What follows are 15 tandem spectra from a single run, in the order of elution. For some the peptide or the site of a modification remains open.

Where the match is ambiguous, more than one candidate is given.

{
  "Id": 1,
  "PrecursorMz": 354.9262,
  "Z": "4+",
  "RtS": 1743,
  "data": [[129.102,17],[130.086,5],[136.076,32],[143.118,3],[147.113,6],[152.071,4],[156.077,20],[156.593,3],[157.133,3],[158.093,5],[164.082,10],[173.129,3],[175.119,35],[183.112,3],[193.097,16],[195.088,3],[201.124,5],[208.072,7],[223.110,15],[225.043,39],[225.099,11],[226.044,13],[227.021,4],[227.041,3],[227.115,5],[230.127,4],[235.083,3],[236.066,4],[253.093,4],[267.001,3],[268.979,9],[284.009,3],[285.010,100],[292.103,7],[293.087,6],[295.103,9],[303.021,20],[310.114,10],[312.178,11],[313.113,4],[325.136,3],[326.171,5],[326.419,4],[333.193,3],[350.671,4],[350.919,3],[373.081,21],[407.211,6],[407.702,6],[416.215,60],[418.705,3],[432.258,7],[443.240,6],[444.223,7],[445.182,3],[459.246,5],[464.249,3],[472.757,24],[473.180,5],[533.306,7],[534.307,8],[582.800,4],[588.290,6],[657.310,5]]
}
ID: DHGYISREFHR
Confidence: 99%
Error: +4.4 ppm
Source protein: Alpha-crystallin A chain (CRYAA, P02489)
Cleavage: one end was not made by the enzyme
Stretches of unproven order: S6-R7
Ions assigned: [(175.119, "y1"), (312.178, "y2"), (156.593, "y2 2+"), (459.246, "y3"), (230.127, "y3 2+"), (588.290, "y4"), (416.215, "y6 2+"), (472.757, "y7 2+"), (582.800, "y9 2+"), (326.171, "y10 4+"), (253.093, "b2"), (310.114, "b3"), (473.180, "b4"), (158.093, "y1-NH3"), (407.211, "y6-H2O 2+"), (407.702, "y6-NH3 2+"), (464.249, "y7-NH3 2+"), (235.083, "b2-H2O"), (292.103, "b3-H2O"), (225.099, "a2"), (445.182, "a4"), (350.671, "parent-NH3 4+"), (136.076, "immonium Y"), (326.419, "y10 4+ isotope"), (350.919, "parent-NH3 4+ isotope")]

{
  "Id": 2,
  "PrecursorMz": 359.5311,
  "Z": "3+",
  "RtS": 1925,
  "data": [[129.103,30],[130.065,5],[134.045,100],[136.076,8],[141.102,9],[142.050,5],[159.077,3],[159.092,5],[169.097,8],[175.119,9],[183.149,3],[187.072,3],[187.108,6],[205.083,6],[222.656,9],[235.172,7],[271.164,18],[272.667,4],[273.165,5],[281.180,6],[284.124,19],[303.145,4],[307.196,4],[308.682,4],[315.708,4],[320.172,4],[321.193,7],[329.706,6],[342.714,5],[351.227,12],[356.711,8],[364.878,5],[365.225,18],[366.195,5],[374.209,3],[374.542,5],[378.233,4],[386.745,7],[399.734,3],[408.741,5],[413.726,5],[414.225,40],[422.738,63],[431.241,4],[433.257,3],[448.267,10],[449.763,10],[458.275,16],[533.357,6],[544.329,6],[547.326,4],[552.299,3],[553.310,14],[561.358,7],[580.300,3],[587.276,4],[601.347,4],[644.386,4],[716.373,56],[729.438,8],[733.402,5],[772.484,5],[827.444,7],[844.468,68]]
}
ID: none found

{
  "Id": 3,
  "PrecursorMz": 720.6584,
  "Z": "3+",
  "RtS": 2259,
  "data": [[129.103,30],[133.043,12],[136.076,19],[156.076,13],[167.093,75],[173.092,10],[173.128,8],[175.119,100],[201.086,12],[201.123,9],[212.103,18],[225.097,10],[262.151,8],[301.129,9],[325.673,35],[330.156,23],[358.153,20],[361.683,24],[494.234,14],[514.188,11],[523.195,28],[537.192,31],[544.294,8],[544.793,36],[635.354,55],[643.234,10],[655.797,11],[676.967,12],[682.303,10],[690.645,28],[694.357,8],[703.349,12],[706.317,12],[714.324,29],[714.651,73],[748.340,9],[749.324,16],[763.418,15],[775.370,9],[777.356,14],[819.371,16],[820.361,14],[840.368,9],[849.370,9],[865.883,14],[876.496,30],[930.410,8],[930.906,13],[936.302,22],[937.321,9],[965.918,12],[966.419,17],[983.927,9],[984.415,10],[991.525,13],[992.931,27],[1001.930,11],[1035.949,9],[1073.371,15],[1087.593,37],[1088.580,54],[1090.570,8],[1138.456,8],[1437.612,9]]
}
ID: HYEC(+57.02)SSD(+57.02)HPNLQPYLSR
Confidence: 25%
Also possible: H(+57.02)YEC(+57.02)SSDHPNLQPYLSR, 20%; HYE(+57.02)C(+57.02)SSDHPNLQPYLSR, 15%; (+57.02)-HYEC(+57.02)SSDHPNLQPYLSR, 10%; something unlisted, 30%
These differ only in where the modification sits.
Ions assigned for the leading candidate: [(175.119, "y1"), (262.151, "y2"), (635.354, "y5"), (763.418, "y6"), (876.496, "y7"), (1087.593, "y9"), (544.294, "y9 2+"), (865.883, "y14 2+"), (930.410, "y15 2+"), (301.129, "b2"), (936.302, "b7"), (1073.371, "b8"), (537.192, "b8 2+"), (777.356, "y13-NH3 2+"), (984.415, "b16-H2O 2+"), (714.651, "parent-H2O 3+"), (133.043, "immonium C(cam)"), (136.076, "immonium Y"), (930.906, "y15 2+ isotope")]

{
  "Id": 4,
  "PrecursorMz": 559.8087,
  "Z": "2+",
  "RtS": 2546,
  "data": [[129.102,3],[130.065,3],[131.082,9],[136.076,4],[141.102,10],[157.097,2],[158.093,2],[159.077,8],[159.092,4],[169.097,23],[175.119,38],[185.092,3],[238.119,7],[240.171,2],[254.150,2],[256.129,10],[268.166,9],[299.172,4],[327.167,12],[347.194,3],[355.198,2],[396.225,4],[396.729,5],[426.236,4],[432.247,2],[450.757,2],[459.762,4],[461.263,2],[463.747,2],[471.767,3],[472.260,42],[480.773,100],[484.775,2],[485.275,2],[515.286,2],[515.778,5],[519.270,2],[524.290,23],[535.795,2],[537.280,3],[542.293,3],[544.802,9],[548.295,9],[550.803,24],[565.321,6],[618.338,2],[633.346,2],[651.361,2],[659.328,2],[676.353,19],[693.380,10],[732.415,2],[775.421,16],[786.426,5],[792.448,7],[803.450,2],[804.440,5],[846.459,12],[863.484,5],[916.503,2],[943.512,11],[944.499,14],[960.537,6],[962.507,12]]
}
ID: ASPAVQSFRR
Confidence: 99%
Error: +3.2 ppm
Source protein: Gamma-crystallin S (CRYGS, P22914)
Cleavage: one end was not made by the enzyme
Stretches of unproven order: S7-R9
Ions assigned: [(175.119, "y1"), (565.321, "y4"), (693.380, "y5"), (347.194, "y5 2+"), (792.448, "y6"), (396.729, "y6 2+"), (863.484, "y7"), (432.247, "y7 2+"), (960.537, "y8"), (480.773, "y8 2+"), (524.290, "y9 2+"), (159.077, "b2"), (256.129, "b3"), (327.167, "b4"), (426.236, "b5"), (944.499, "b9"), (158.093, "y1-NH3"), (461.263, "y3-NH3"), (548.295, "y4-NH3"), (676.353, "y5-NH3"), (775.421, "y6-NH3"), (846.459, "y7-NH3"), (943.512, "y8-NH3"), (471.767, "y8-H2O 2+"), (472.260, "y8-NH3 2+"), (515.286, "y9-H2O 2+"), (515.778, "y9-NH3 2+"), (238.119, "b3-H2O"), (463.747, "b9-H2O 2+"), (131.082, "a2"), (299.172, "a4"), (916.503, "a9"), (550.803, "parent-H2O 2+"), (141.102, "internal PA-CO"), (157.097, "internal SP-CO"), (169.097, "internal PA"), (185.092, "internal SP"), (268.166, "internal PAV"), (355.198, "internal SPAV"), (396.225, "internal PAVQ"), (519.270, "internal QSFR")]

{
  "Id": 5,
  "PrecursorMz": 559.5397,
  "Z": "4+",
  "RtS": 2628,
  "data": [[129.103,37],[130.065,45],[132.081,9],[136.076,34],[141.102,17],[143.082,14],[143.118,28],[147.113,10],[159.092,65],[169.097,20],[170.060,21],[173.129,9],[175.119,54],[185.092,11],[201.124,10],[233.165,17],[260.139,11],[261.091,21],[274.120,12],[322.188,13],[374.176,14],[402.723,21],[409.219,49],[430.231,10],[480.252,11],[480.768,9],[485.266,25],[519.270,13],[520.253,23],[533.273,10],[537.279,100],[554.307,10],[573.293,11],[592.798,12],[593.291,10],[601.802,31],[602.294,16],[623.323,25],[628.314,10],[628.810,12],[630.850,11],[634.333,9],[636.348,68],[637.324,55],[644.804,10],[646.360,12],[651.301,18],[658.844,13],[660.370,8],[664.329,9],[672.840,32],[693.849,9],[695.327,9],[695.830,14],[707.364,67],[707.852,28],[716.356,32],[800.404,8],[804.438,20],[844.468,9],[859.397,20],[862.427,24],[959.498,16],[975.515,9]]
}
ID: EYRK(+57.02)PIDWGAASPAVQSFR
Confidence: 35%
Also possible: (+57.02)-EYRKPIDWGAASPAVQSFR, 30%; E(+57.02)YRKPIDWGAASPAVQSFR, 5%; something unlisted, 30%
These differ only in where the modification sits.
Ions assigned for the leading candidate: [(175.119, "y1"), (322.188, "y2"), (409.219, "y3"), (537.279, "y4"), (636.348, "y5"), (804.438, "y7"), (402.723, "y7 2+"), (634.333, "b4"), (844.468, "b6"), (959.498, "b7"), (480.252, "b7 2+"), (573.293, "b8 2+"), (601.802, "b9 2+"), (637.324, "b10 2+"), (672.840, "b11 2+"), (716.356, "b12 2+"), (800.404, "b14 2+"), (519.270, "y4-H2O"), (520.253, "y4-NH3"), (260.139, "y4-H2O 2+"), (592.798, "b9-H2O 2+"), (593.291, "b9-NH3 2+"), (628.314, "b10-H2O 2+"), (628.810, "b10-NH3 2+"), (664.329, "b11-NH3 2+"), (141.102, "internal PA-CO"), (143.082, "internal AA"), (169.097, "internal PA"), (185.092, "internal SP"), (136.076, "immonium Y"), (159.092, "immonium W")]

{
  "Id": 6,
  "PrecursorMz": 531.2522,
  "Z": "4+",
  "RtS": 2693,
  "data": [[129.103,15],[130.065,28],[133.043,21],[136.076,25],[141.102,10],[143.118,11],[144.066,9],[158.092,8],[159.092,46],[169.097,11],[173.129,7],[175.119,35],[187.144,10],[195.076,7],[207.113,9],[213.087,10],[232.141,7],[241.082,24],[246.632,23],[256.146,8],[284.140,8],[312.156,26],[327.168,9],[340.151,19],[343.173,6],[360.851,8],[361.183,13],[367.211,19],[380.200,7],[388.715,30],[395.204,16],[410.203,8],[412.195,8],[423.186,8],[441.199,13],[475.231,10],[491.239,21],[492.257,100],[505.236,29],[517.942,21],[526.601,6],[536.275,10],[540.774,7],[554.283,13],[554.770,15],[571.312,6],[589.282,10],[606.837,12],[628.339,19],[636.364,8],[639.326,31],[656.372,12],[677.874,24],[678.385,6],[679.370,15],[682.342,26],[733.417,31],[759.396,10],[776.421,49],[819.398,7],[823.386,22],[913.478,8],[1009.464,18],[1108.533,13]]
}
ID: SFHVHSGAWVC(+57.02)SQFPGYR
Confidence: 90%
Error: +7.4 ppm
Source protein: Beta-crystallin A4 (CRYBA4, P53673)
Cleavage: one end was not made by the enzyme
Stretches of unproven order: S1-A8, C11-Q13, G16-Y17
Ions assigned: [(175.119, "y1"), (395.204, "y3"), (492.257, "y4"), (246.632, "y4 2+"), (639.326, "y5"), (823.386, "b8"), (412.195, "b8 2+"), (1009.464, "b9"), (505.236, "b9 2+"), (1108.533, "b10"), (554.770, "b10 2+"), (158.092, "y1-NH3"), (475.231, "y4-NH3"), (207.113, "a2"), (133.043, "immonium C(cam)"), (136.076, "immonium Y"), (159.092, "immonium W")]

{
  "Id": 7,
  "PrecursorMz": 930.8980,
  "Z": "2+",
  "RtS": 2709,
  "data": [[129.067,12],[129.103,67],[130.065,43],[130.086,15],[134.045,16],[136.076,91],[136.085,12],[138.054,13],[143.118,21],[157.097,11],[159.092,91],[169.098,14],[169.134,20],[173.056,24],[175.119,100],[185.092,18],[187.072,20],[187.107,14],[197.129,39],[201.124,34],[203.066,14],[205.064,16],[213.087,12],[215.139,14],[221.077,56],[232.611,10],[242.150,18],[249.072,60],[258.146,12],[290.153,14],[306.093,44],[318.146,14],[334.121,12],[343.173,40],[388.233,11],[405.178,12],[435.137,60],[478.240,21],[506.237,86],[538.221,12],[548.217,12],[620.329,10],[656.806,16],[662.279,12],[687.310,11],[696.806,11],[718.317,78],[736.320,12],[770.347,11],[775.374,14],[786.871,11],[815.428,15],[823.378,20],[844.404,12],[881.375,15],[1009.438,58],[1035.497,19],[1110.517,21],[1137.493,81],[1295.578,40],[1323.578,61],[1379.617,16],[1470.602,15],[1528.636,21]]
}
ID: RGEYPDYQQWM(+15.99)GLSD
Confidence: 99%
Error: +1.6 ppm
Cleavage: one end was not made by the enzyme
Stretches of unproven order: R1-E3, P5-D6, G12-L13
Ions assigned: [(134.045, "y1"), (221.077, "y2"), (538.221, "y5"), (343.173, "b3"), (506.237, "b4"), (718.317, "b6"), (881.375, "b7"), (1009.438, "b8"), (1137.493, "b9"), (1323.578, "b10"), (1470.602, "b11"), (203.066, "y2-H2O"), (478.240, "a4"), (1295.578, "a10"), (185.092, "internal PD-CO"), (187.072, "internal GE"), (201.124, "internal LS"), (205.064, "internal M(+15.99)G"), (213.087, "internal PD"), (258.146, "internal GLS"), (318.146, "internal M(+15.99)GL"), (334.121, "internal WM(+15.99)"), (405.178, "internal M(+15.99)GLS"), (136.076, "immonium Y"), (159.092, "immonium W")]

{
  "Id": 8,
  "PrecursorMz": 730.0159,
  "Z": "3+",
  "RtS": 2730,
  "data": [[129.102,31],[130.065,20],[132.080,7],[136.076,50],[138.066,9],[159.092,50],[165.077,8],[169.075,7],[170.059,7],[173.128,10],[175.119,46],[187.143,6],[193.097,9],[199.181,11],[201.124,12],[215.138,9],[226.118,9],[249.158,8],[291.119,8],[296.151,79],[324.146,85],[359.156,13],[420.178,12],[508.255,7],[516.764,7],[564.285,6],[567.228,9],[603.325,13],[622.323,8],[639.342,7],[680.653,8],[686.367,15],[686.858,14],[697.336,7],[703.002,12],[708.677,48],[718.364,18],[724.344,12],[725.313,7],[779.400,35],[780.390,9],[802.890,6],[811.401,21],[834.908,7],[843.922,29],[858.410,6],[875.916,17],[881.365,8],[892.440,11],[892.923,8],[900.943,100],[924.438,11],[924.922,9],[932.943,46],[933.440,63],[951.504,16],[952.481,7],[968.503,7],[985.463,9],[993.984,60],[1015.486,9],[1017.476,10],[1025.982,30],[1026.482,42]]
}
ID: HWNEWGAFQPQ(+0.98)M(+15.99)QSLRR
Confidence: 45%
Also possible: HWNEWGAFQPQM(+15.99)Q(+0.98)SLRR, 45%; HWNEWGAFQP(+15.99)Q(+0.98)MQSLRR, 5%
These differ only in where the modification sits.
Source protein: Beta-crystallin B1 (CRYBB1, P53674)
Ions assigned for the leading candidate: [(175.119, "y1"), (516.764, "y8 2+"), (718.364, "y12 2+"), (811.401, "y13 2+"), (875.916, "y14 2+"), (932.943, "y15 2+"), (1025.982, "y16 2+"), (324.146, "b2"), (567.228, "b4"), (881.365, "b7"), (1015.486, "y8-NH3"), (508.255, "y8-NH3 2+"), (779.400, "y13-CH4SO 2+"), (802.890, "y13-NH3 2+"), (843.922, "y14-CH4SO 2+"), (900.943, "y15-CH4SO 2+"), (924.438, "y15-NH3 2+"), (993.984, "y16-CH4SO 2+"), (1017.476, "y16-NH3 2+"), (420.178, "b3-H2O"), (296.151, "a2"), (708.677, "parent-CH4SO 3+"), (724.344, "parent-NH3 3+"), (159.092, "immonium W"), (933.440, "y15 2+ isotope"), (1026.482, "y16 2+ isotope")]

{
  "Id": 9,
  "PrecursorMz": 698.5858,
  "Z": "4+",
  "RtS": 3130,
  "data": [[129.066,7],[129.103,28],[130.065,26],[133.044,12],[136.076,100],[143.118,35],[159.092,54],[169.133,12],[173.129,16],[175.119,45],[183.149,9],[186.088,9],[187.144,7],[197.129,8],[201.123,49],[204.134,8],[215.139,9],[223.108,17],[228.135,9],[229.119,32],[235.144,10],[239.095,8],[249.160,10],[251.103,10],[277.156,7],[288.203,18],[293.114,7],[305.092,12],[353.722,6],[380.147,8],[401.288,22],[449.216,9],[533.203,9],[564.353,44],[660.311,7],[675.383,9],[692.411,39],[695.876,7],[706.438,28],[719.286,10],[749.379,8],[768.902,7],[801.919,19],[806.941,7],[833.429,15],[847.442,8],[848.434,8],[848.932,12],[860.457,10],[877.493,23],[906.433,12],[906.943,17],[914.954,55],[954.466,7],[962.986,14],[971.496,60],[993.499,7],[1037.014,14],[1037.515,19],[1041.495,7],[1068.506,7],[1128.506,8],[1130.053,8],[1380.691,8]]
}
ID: VESGC(+57.02)WMLYERPN(+0.98)YQGQQYLLR
Confidence: 60%
Also possible: VESGC(+57.02)WMLYERPNYQ(+0.98)GQQYLLR, 40%
These differ only in where the modification sits.
Source protein: Gamma-crystallin C (CRYGC, P07315)
Ions assigned for the leading candidate: [(175.119, "y1"), (288.203, "y2"), (401.288, "y3"), (564.353, "y4"), (692.411, "y5"), (877.493, "y7"), (1380.691, "y11"), (768.902, "y12 2+"), (833.429, "y13 2+"), (914.954, "y14 2+"), (971.496, "y15 2+"), (1037.014, "y16 2+"), (1130.053, "y17 2+"), (229.119, "b2"), (533.203, "b5"), (719.286, "b6"), (675.383, "y5-NH3"), (860.457, "y7-NH3"), (906.433, "y14-NH3 2+"), (962.986, "y15-NH3 2+"), (201.123, "a2"), (186.088, "internal QG"), (249.160, "internal LY-CO"), (277.156, "internal LY"), (293.114, "internal YE"), (305.092, "internal SGC(+57.02)"), (449.216, "internal YER"), (133.044, "immonium C(cam)"), (136.076, "immonium Y"), (159.092, "immonium W"), (906.943, "y14-NH3 2+ isotope"), (1037.515, "y16 2+ isotope")]

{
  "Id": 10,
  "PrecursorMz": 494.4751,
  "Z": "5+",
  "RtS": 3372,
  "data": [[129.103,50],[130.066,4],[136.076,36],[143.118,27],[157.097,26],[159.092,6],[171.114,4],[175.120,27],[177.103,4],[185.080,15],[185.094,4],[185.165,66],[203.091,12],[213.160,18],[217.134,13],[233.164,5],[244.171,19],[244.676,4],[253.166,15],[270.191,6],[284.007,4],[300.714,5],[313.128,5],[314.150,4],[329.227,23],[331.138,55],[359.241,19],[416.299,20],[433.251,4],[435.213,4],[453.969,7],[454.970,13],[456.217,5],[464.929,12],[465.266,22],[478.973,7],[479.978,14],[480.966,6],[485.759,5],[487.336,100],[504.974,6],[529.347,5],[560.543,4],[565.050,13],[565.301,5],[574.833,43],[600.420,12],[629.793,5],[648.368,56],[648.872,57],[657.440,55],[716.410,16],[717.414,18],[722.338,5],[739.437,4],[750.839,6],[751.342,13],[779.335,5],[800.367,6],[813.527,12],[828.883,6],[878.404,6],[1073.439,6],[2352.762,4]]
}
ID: EVYRILN(+0.98)GEM(+15.99)QIFSGLIALRK with an M+1 precursor
Confidence: 40%
Also possible: something unlisted, 60%
Ions assigned: [(416.299, "y3"), (487.336, "y4"), (244.171, "y4 2+"), (600.420, "y5"), (300.714, "y5 2+"), (565.301, "y15 3+"), (129.103, "y1-H2O"), (136.076, "immonium Y"), (244.676, "y4 2+ isotope")]

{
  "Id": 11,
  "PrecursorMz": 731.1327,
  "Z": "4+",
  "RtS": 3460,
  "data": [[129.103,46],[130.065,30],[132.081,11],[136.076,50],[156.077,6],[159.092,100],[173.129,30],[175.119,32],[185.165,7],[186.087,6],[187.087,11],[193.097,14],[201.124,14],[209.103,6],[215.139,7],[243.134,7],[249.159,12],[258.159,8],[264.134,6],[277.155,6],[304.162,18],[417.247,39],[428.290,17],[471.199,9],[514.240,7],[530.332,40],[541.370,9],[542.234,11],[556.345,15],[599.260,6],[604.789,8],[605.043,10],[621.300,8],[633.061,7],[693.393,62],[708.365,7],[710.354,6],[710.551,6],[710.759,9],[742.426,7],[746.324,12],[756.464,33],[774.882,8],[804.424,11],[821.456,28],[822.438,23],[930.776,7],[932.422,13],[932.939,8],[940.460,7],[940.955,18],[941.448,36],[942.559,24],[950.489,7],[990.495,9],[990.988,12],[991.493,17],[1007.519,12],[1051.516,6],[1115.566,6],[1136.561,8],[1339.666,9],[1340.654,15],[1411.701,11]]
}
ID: SLKVLSGAWVGFEHAGFQGQ(+0.98)QYILER
Confidence: 55%
Also possible: SLKVLSGAWVGFEHAGFQGQQ(+0.98)YILER, 45%
These differ only in where the modification sits.
Source protein: Beta-crystallin A4 (CRYBA4, P53673)
Ions assigned for the leading candidate: [(175.119, "y1"), (304.162, "y2"), (417.247, "y3"), (530.332, "y4"), (693.393, "y5"), (821.456, "y6"), (950.489, "y7"), (1007.519, "y8"), (1339.666, "y11"), (940.955, "y16 2+"), (990.495, "y17 2+"), (201.124, "b2"), (428.290, "b4"), (541.370, "b5"), (756.464, "b8"), (804.424, "y6-NH3"), (173.129, "a2"), (186.087, "internal QG"), (209.103, "internal HA"), (215.139, "internal LE-CO"), (243.134, "internal LE"), (249.159, "internal YI-CO"), (277.155, "internal YI"), (471.199, "internal GFEH"), (136.076, "immonium Y"), (159.092, "immonium W"), (941.448, "y16 2+ isotope")]

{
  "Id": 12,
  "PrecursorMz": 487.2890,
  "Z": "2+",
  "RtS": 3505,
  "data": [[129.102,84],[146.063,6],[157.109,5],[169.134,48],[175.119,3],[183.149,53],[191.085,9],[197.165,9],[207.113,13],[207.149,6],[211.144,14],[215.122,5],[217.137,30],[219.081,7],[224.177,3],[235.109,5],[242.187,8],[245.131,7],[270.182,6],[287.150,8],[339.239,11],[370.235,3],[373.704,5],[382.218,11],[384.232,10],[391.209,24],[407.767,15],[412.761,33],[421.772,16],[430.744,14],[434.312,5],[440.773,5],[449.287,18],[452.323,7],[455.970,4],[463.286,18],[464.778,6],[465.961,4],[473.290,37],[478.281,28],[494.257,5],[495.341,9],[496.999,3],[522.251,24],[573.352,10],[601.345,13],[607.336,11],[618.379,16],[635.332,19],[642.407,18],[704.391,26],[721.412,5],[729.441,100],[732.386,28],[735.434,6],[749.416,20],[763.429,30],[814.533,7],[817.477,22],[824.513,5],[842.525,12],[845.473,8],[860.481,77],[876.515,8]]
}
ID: no peptide assigned

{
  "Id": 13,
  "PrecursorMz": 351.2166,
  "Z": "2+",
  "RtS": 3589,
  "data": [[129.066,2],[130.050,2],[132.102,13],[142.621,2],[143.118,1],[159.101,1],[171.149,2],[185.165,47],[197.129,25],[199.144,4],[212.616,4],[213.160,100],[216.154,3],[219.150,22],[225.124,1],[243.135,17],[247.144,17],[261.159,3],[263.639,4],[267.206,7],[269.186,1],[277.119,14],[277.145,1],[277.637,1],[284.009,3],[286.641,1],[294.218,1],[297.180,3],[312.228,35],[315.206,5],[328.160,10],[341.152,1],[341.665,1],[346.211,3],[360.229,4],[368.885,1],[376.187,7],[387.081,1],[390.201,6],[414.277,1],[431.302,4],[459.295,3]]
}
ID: unidentified

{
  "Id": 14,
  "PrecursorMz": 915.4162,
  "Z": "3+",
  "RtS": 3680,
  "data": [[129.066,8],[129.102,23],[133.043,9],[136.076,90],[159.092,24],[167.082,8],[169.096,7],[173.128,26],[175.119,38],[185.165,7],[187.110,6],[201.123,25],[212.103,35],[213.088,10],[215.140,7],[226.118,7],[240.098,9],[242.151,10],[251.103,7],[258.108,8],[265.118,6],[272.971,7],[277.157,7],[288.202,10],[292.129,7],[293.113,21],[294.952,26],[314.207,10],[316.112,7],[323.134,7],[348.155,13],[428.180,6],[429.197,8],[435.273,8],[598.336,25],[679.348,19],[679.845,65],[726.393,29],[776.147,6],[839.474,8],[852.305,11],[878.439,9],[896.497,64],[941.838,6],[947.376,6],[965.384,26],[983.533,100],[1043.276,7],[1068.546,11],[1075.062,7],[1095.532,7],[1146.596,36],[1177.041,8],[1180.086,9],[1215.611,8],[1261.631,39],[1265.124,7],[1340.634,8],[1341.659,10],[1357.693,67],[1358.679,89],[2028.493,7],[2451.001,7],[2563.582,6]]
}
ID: VDSGC(+57.02)WM(+15.99)LYEQPN(+0.98)YSGLQYFLR with an M+1 precursor
Confidence: 90%
Source protein: Gamma-crystallin D (CRYGD, P07320)
Stretches of unproven order: V1-M7, Y9-Q11
Ions assigned: [(175.119, "y1"), (288.202, "y2"), (435.273, "y3"), (598.336, "y4"), (726.393, "y5"), (839.474, "y6"), (896.497, "y7"), (983.533, "y8"), (1146.596, "y9"), (1261.631, "y10"), (1358.679, "y11"), (679.845, "y11 2+"), (852.305, "b7"), (965.384, "b8"), (1341.659, "y11-NH3"), (947.376, "b8-H2O"), (187.110, "a2"), (213.088, "internal PN(+0.98)"), (226.118, "internal QP"), (240.098, "internal EQ-H2O"), (242.151, "internal LQ"), (251.103, "internal YS"), (258.108, "internal EQ"), (265.118, "internal YE-CO"), (277.157, "internal LY"), (292.129, "internal QY"), (293.113, "internal YE"), (133.043, "immonium C(cam)"), (136.076, "immonium Y"), (159.092, "immonium W")]

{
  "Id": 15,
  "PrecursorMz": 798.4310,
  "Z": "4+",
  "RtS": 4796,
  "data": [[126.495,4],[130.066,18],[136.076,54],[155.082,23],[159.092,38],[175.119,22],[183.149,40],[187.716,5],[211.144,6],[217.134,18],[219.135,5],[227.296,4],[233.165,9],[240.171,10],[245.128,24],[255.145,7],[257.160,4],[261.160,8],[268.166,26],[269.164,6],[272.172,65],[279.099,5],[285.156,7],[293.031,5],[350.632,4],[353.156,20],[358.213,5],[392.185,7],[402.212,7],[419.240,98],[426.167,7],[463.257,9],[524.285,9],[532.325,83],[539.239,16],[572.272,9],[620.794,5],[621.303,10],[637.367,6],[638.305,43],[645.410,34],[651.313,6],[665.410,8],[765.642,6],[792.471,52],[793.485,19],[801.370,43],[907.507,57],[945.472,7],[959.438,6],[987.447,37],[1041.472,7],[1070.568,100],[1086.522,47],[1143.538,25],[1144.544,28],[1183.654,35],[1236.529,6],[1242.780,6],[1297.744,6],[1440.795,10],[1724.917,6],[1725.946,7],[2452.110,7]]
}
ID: TNHWVYWVGPIIGGGLGSLLYDFLLFPR
Confidence: 99%
Error: +4.5 ppm
Source protein: Lens fiber major intrinsic protein (MIP, P30301)
Cleavage: one end was not made by the enzyme
Stretches of unproven order: T1-H3, I11-L16, G17-L19
Ions assigned: [(175.119, "y1"), (272.172, "y2"), (419.240, "y3"), (532.325, "y4"), (645.410, "y5"), (792.471, "y6"), (907.507, "y7"), (1070.568, "y8"), (1183.654, "y9"), (1440.795, "y12"), (353.156, "b3"), (539.239, "b4"), (638.305, "b5"), (801.370, "b6"), (987.447, "b7"), (1086.522, "b8"), (1143.538, "b9"), (572.272, "b9 2+"), (620.794, "b10 2+"), (255.145, "y2-NH3"), (402.212, "y3-NH3"), (392.185, "b6-H2O 2+"), (155.082, "internal GP"), (183.149, "internal PI-CO"), (211.144, "internal PI"), (217.134, "internal FP-CO"), (233.165, "internal FL-CO"), (245.128, "internal FP"), (261.160, "internal FL"), (268.166, "internal GPI"), (279.099, "internal YD"), (285.156, "internal IGGG"), (358.213, "internal LFP"), (426.167, "internal YDF"), (136.076, "immonium Y"), (159.092, "immonium W"), (1144.544, "b9 isotope")]

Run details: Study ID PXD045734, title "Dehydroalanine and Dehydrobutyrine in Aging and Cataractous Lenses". Derived from Homo sapiens. Experimental condition: material: lens fiber cells; extract: urea-insoluble fraction; lens region: outer nucleus. The proteins were cleaved with trypsin. Instrument: Q Exactive (fragmentation by HCD).